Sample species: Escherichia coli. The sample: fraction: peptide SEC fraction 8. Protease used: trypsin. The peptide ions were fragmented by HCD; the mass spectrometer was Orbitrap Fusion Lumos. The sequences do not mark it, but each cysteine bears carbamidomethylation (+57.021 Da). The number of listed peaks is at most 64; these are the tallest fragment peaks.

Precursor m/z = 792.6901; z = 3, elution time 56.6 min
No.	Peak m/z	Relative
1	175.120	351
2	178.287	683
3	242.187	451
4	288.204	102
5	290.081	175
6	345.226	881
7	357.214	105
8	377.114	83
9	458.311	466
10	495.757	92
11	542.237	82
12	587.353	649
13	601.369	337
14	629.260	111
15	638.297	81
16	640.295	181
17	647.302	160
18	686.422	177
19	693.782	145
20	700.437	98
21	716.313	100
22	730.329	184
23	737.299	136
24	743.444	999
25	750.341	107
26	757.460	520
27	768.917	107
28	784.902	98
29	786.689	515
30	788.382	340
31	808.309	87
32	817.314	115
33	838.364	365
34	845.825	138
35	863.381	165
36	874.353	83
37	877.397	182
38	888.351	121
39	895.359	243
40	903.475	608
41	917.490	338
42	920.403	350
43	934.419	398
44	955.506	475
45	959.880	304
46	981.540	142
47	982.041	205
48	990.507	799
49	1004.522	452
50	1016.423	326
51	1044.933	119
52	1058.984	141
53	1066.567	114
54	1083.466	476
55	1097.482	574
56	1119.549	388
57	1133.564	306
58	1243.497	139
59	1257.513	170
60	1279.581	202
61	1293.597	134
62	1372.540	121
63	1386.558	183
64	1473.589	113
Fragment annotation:
  175.12 y1
  288.20 y2
  345.23 y3
  458.31 y4
  587.35 y5
  686.42 y6
  743.44 y7
  903.48 y8
  990.51 y9
  495.76 y9 2+
  1119.55 y10
  1279.58 y11
  640.30 y11 2+
  750.34 y13 2+
  357.21 b3
  730.33 b6
  877.40 b7
  934.42 b8
  1097.48 b9
  1257.51 b10
  629.26 b10 2+
  1386.56 b11
  693.78 b11 2+
  1473.59 b12
  737.30 b12 2+
  817.31 b13 2+
  845.83 b14 2+
  895.36 b15 2+
  959.88 b16 2+
  1016.42 b17 2+
  1044.93 b18 2+
  808.31 b13-H2O 2+
  786.69 prec-H2O 3+
  290.08 int(CE)
  377.11 int(CES)
ID: KVEDE[Methyl]DFGYCESCGVEIGIR
Est. probability: 0.35
Competing matches: KVED[Methyl]EDFGYCESCGVEIGIR, probability 0.15; KVEDED[Methyl]FGYCESCGVEIGIR, probability 0.15; KVE[Methyl]DEDFGYCESCGVEIGIR, probability 0.10
The site of the modification is ambiguous.
Observed mass: 2375.048 Da